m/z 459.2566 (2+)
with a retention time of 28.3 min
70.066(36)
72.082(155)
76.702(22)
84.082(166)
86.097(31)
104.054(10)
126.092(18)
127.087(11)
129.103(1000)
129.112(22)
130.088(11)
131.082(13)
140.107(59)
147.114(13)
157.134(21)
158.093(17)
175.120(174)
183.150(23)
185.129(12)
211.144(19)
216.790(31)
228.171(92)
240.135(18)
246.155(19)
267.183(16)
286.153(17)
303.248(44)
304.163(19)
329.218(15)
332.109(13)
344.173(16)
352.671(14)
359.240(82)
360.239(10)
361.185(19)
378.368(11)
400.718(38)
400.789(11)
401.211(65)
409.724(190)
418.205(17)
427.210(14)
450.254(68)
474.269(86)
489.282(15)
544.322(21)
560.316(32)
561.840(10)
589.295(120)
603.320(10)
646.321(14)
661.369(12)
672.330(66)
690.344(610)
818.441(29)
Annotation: 175.12 = y1; 246.16 = y2; 359.24 = y3; 474.27 = y4; 589.30 = y5; 690.34 = y6; 818.44 = y7; 409.72 = y7++; 228.17 = b2; 329.22 = b3; 158.09 = y1-NH3; 672.33 = y6-H2O; 400.72 = y7-H2O++; 401.21 = y7-NH3++; 211.14 = b2-NH3; 450.25 = precursor-H2O++; 157.13 = int. IA-CO; 185.13 = int. IA; 332.11 = int. TDD; 72.08 = imm(V); 84.08 = imm(K-NH3); 86.10 = imm(L/I)
Proposed sequence: VKTDDIAR - 99%
Modifications: none | Matched intensity: 56% | Backbone bonds with an ion: 7 of 7 | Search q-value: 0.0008 | Source protein: Protein FAM98B (FAM98B, Q52LJ0) | Protein positions: 244-251 | Taxon: Homo sapiens | Observed mass: 916.499 Da

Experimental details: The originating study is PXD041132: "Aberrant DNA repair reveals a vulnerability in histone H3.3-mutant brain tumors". The sample under study is from Homo sapiens. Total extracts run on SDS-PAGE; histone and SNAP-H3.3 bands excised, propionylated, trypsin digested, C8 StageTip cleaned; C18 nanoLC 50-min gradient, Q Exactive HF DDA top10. The sample: strain: U2OS; material: cells (histone gel bands from total extract). Peptides were generated by digestion with trypsin. For these measurements the instrument was Q Exactive HF and fragmentation was done by HCD.